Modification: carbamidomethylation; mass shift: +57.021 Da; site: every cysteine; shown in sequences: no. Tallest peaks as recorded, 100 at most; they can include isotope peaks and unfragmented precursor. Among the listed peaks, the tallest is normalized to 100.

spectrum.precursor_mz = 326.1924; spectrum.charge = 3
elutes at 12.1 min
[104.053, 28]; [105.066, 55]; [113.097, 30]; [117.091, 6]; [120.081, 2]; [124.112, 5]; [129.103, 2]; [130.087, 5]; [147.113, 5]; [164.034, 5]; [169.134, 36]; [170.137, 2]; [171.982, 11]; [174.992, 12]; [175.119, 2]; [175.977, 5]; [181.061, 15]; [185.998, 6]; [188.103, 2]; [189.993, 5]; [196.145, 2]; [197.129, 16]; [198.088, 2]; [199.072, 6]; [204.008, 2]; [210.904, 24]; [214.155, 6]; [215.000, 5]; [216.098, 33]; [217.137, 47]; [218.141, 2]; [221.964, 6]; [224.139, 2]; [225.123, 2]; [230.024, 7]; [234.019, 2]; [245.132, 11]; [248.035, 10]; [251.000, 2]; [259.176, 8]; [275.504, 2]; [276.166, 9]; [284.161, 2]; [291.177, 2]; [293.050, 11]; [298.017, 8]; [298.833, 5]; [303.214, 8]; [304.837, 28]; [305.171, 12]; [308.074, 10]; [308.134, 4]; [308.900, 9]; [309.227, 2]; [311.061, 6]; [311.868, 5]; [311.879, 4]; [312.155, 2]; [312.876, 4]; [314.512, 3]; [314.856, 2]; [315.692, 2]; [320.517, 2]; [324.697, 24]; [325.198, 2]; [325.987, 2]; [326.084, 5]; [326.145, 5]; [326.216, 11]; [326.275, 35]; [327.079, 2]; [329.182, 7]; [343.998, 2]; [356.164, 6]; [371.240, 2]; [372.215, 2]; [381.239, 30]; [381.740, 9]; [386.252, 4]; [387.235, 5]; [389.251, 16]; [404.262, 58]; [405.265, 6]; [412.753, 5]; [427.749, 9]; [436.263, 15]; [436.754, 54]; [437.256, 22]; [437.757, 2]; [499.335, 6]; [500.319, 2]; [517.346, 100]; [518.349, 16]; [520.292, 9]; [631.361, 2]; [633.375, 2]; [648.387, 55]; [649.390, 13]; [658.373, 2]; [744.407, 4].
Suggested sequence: SQLMLTRK (confidence 0.99)
Chemical formula: C41H77N13O12S
Monoisotopic mass: 975.5535 Da
Precursor mass error: +1.9 ppm
Cleavages seen: 6 of 7
Measured neutral mass: 975.555 Da
Peaks accounted for: M immonium at 104.053 | y1-H2O at 129.103 | y1-NH3 at 130.087 | y1 at 147.113 | a2 at 188.103 | b2-H2O at 198.088 | b2-NH3 at 199.072 | b2 at 216.098 | int. LM-CO at 217.137 | int. LM-CO+i at 218.141 | int. LM at 245.132 | y4²⁺ at 259.176 | y2 at 303.214 | b3-NH3 at 312.155 | y5-H2O²⁺ at 315.692 | prec-NH3³⁺ at 320.517 | b3 at 329.182 | int. LTR at 371.240 | y6²⁺ at 381.239 | y6²⁺+i at 381.740 | y3-H2O at 386.252 | y3-NH3 at 387.235 | y3 at 404.262 | y3+i at 405.265 | y7-H2O²⁺ at 436.263 | y7-NH3²⁺ at 436.754 | y7-NH3²⁺+i at 437.256 | y7-NH3²⁺+2i at 437.757 | y4-H2O at 499.335 | y4-NH3 at 500.319 | y4 at 517.346 | y4+i at 518.349 | y5-NH3 at 631.361 | y5 at 648.387 | y5+i at 649.390

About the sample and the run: This one is from Homo sapiens. Recorded for this sample: strain: U2OS; material: cells; method: Q Exactive HF; fraction: F6. Enzyme: trypsin. Fragmentation used: HCD.